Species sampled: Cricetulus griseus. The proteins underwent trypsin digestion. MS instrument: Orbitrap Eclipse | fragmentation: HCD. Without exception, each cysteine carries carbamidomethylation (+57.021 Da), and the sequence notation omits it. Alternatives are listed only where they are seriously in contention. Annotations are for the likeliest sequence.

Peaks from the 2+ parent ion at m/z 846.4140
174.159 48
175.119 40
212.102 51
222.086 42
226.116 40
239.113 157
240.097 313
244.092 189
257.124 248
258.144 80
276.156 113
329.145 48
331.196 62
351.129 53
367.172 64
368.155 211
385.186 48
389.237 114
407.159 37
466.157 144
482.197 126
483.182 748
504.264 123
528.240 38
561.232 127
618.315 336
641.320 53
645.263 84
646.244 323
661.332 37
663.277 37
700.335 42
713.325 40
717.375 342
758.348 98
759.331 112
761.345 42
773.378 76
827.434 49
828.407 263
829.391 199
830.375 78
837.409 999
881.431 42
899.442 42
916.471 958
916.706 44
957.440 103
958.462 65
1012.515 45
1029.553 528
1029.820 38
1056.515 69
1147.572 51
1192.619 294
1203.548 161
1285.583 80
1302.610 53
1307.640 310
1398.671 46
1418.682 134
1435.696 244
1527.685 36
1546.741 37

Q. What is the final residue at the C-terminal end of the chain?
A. Lysine (K).

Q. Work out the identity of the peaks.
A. 239.113 b2-H2O, 240.097 b2-NH3, 244.092 int. QD, 257.124 b2, 258.144 y2-H2O, 276.156 y2, 329.145 int. VND, 367.172 b3-H2O, 368.155 b3-NH3, 385.186 b3, 389.237 y3, 482.197 b4-H2O, 483.182 b4-NH3, 504.264 y4, 618.315 y5, 645.263 b5-H2O, 646.244 b5-NH3, 663.277 b5, 717.375 y6, 758.348 b6-H2O, 759.331 b6-NH3, 773.378 y13-H2O 2+, 827.434 y7-H2O, 828.407 y7-NH3, 829.391 b7-H2O, 830.375 b7-NH3, 837.409 precursor-H2O 2+, 899.442 y8-NH3, 916.471 y8, 957.440 b8-H2O, 1012.515 y9-NH3, 1029.553 y9, 1056.515 b9-H2O, 1192.619 y10, 1285.583 b11-H2O, 1307.640 y11, 1398.671 b12-H2O, 1418.682 y12-NH3, 1435.696 y12, 1527.685 b13-H2O, 1546.741 y13-NH3

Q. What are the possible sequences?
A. QQQDYLAQVNDLEK
Estimated confidence: almost certain, 99%

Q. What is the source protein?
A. Kinesin-like protein KIF15 (H671_4g13212, A0A061I2E3), residues 759 to 772 (other genes whose proteins hold it: 2).

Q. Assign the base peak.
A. It is precursor-H2O 2+ at m/z 837.409: the whole peptide after loss of water.

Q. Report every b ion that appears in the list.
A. b2, b3 and b5.